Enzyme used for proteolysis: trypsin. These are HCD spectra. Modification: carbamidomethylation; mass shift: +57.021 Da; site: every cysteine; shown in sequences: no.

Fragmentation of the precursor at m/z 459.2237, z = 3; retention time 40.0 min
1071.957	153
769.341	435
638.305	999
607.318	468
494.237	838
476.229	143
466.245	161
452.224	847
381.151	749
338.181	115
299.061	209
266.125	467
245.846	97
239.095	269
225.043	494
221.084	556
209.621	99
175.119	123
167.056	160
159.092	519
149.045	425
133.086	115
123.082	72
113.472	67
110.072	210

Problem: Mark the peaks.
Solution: H immonium = 110.07 | W immonium = 159.09 | y1 = 175.12 | b2 = 266.13 | y2 = 338.18 | b3 = 381.15 | y3 = 452.22 | b4-18 = 476.23 | b4 = 494.24 | b5 = 607.32 | y4 = 638.31 | y5 = 769.34

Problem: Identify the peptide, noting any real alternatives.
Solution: HQDILMWNYR - 0.99